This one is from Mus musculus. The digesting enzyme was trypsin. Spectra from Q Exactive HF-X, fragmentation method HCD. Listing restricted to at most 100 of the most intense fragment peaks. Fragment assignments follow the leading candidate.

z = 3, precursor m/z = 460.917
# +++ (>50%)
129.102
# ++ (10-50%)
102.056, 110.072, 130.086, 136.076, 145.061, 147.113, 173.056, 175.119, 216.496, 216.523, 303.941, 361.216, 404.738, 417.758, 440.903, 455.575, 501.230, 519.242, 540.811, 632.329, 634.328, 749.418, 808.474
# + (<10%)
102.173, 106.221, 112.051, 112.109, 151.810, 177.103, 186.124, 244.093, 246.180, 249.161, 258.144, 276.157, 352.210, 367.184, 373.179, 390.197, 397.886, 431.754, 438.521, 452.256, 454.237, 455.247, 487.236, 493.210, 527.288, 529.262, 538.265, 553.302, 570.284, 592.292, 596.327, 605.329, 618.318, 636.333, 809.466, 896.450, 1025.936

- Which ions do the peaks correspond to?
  [(102.056, "Imm-E"), (129.102, "y1-18"), (130.086, "y1-17"), (136.076, "Imm-Y"), (147.113, "y1"), (258.144, "y2-18"), (276.157, "y2"), (373.179, "y3-17"), (390.197, "y3"), (431.754, "b7(2+)"), (455.247, "precursor-17(3+)"), (501.230, "y4-18"), (519.242, "y4"), (553.302, "b9(2+)"), (570.284, "y9(2+)"), (632.329, "y5"), (634.328, "y10(2+)"), (749.418, "b6"), (896.450, "y7")]

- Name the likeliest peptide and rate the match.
  LKKDTYLENEK
Match probability: 0.99

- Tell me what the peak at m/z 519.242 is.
  Identity of m/z 519.242: y4 - the last 4 residues (ENEK), charge 1+.

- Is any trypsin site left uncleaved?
  2 altogether: after K2 and K3.

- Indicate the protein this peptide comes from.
  Dolichyl-diphosphooligosaccharide--protein glycosyltransferase subunit 1 (Rpn1, Q91YQ5), residues 578 to 588.

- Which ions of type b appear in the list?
  b6, b7 and b9.